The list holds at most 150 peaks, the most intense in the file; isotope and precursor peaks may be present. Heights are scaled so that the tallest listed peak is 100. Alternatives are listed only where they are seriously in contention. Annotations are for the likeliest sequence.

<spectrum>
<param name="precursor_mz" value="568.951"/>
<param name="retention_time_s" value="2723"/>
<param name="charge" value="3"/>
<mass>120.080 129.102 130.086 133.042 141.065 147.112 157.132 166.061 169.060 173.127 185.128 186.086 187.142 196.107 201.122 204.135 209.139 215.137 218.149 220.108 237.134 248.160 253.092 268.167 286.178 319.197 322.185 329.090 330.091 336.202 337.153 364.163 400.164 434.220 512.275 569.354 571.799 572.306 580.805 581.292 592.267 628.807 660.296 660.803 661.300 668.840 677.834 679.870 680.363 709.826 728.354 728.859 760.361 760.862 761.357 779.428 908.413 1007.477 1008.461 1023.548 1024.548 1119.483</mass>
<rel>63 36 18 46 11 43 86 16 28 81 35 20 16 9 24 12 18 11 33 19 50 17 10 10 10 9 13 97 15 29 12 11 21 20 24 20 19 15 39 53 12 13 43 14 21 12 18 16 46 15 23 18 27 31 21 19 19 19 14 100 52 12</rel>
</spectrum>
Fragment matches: 1023.548 = y9+, 329.090 = b3-H2O+, 120.080 = imm F, 581.292 = y5+, 1024.548 = y9+ 13C, 237.134 = internal VH, 133.042 = imm C(cam), 680.363 = y6+, 147.112 = y1+, 580.805 = y10++, 129.102 = y1-H2O+, 336.202 = internal VVH, 169.060 = b2-H2O+, 512.275 = y9++, 434.220 = y4+, 908.413 = b8-H2O+, 779.428 = y7+, 1007.477 = b9-H2O+, 571.799 = y10-H2O++, 209.139 = internal VH-CO, 130.086 = y1-NH3+, 248.160 = y2+, 679.870 = y12++, 330.091 = b3-H2O+ 13C, 319.197 = y3+
Call: EGC(cam)VVHPFVVFDATK
Reliability: 99%
Modified residues: carbamidomethylation on C3 | Elemental formula: C78H117N19O22S | Matched intensity: 53% | Cleavages seen: 10 of 14 | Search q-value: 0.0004 | Protein's organism: Caenorhabditis elegans | Observed mass: 1703.831 Da | Stretches of unproven order: E1-C3, P7-F8

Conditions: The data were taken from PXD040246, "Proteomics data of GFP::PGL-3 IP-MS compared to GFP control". The sample is from Caenorhabditis elegans. Proteins were digested with trypsin. These are HCD spectra acquired on Orbitrap Exploris 480.